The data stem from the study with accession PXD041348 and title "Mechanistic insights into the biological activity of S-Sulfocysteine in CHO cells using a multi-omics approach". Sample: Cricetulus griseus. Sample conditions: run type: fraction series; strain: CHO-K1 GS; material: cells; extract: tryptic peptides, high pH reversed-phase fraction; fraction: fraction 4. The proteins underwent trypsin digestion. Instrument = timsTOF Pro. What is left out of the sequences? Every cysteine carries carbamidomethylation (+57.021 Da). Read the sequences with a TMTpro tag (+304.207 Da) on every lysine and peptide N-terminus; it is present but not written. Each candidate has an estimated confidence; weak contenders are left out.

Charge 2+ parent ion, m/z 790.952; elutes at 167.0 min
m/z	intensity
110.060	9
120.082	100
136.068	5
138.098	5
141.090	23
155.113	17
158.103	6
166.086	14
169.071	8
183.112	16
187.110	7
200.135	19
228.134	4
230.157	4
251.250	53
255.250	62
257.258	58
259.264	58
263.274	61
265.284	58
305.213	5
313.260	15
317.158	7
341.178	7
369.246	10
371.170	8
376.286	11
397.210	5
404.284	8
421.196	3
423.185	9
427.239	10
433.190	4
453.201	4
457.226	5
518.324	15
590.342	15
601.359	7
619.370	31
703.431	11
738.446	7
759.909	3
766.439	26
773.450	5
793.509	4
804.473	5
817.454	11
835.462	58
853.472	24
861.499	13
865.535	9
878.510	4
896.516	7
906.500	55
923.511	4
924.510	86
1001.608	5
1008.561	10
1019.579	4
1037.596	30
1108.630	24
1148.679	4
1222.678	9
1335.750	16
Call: VNTFSALANINL, probability 99%
Modifications: only the fixed ones | Calculated mass: 1579.8894 Da | Bond coverage: 10 of 11 | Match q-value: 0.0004 | Order taken from the database: N11-L12
Explained peaks:
| m/z | ion |
|---|---|
| 120.08 | Imm-F |
| 228.13 | y2-H2O |
| 305.21 | cleaved tag |
| 376.29 | a1 |
| 404.28 | b1 |
| 518.32 | b2 |
| 601.36 | b3-H2O |
| 619.37 | b3 |
| 738.45 | a4 |
| 766.44 | b4 |
| 835.46 | b5-H2O |
| 853.47 | b5 |
| 896.52 | a6 |
| 906.50 | b6-H2O |
| 924.51 | b6 |
| 1019.58 | b7-H2O |
| 1037.60 | b7 |
| 1108.63 | b8 |
| 1222.68 | b9 |
| 1335.75 | b10 |